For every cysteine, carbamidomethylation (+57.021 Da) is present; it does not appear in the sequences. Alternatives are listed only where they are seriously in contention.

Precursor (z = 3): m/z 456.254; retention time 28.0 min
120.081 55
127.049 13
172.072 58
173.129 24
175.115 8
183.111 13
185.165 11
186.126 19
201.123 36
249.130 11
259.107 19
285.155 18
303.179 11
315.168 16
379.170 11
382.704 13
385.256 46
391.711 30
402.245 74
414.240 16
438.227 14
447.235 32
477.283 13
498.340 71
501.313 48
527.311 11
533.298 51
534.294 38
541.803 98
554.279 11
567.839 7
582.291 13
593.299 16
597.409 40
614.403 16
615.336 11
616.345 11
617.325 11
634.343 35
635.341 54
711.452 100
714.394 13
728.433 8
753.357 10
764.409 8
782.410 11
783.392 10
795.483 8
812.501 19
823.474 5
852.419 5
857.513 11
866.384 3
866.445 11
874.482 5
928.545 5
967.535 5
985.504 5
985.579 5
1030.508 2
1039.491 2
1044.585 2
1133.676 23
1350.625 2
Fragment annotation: 303.179 y2, 402.245 y3, 501.313 y4, 614.403 y5, 728.433 y6, 541.803 y10²⁺, 172.072 b2, 285.155 b3, 753.357 b8, 866.445 b9, 967.535 y9-H2O, 533.298 y10-NH3²⁺, 582.291 int. PGAENL
Peptide: GNLPGAENLVVQR [firm]
Modifications: none
Chemical formula: C58H99N19O19
Calculated mass: 1365.7365 Da
Matched intensity: 30%
Bonds covered: 7 of 12
Order not fixed by the main ion series: G1-N2, P4-E7, Q12-R13

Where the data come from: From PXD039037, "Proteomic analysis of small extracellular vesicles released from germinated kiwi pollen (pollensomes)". Sample: Actinidia chinensis. Sample details: material: extracellular vesicles from pollen; treatment: germinated pollen; medium: germination medium (10% sucrose, boric acid, calcium nitrate). Cleavage enzyme: trypsin. Recorded on TripleTOF 6600.